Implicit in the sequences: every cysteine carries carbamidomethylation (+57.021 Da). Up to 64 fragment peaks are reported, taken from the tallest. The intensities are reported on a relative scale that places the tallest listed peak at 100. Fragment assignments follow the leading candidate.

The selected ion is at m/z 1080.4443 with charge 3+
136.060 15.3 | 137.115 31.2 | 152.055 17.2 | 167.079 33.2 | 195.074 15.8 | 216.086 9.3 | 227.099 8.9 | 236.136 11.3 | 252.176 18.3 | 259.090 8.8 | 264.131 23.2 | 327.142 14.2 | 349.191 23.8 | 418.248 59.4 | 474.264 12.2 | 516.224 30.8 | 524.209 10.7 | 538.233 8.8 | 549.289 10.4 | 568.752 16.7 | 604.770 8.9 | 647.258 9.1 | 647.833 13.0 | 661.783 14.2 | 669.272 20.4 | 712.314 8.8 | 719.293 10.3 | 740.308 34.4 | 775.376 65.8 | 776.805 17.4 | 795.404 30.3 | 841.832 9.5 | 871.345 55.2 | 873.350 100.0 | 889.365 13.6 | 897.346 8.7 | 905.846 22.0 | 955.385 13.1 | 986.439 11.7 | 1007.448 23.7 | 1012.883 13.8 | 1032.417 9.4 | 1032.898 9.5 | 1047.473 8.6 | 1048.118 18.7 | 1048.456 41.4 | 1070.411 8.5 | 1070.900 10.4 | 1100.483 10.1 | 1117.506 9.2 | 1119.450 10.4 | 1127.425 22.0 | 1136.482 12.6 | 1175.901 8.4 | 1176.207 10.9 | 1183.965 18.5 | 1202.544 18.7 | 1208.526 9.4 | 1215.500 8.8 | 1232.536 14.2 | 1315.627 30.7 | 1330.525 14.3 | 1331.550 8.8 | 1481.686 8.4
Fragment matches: y1-18 (137.115); internal PE (227.099); y2 (252.176); internal EE (259.090); b2 (327.142); y4-98 (418.248); y4 (516.224); b4 (538.233); y5-98 (549.289); b9^2 (568.752); y5 (647.258); b11^2 (661.783); b5 (669.272); a6 (712.314); b12^2 (719.293); b6 (740.308); y7-98 (775.376); b13^2 (776.805); b7 (871.345); y7 (873.350); b15^2 (905.846); b16^2 (955.385); y8 (986.439); b8 (1007.448); b17^2 (1012.883); b18^2 (1070.411); b18^2 iso1 (1070.900); y9 (1100.483); b19^2 (1127.425); b9 (1136.482); b20^2 (1183.965); y10 (1215.500); y11 (1330.525)
What it could be:
1) R[Label:13C(6)15N(4)]CPNMAMK[Label:13C(6)15N(2)]EADDDEEVDDNIPEMPS[Phospho]PK[Label:13C(6)15N(2)] | 99%
Modified residues: a heavy SILAC label on R1, a heavy SILAC label on K8, phosphorylation on S25 and a heavy SILAC label on K27
Chemical formula: C108[13C]18H202N27[15N]8O53PS4
Matched intensity: 61%
Bonds covered: 19 of 26
Source protein: DNA (cytosine-5)-methyltransferase 1 (DNMT1, P26358)
Residues: 690-716
Residues the ladder does not order: R1-C2, P3-N4, A10-D11, P21-E22, P24-S25, P26-K27

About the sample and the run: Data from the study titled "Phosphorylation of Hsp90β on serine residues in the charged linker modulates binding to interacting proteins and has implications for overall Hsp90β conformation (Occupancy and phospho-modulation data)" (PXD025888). The sample material stems from Homo sapiens. Acquisition was done on Orbitrap Fusion.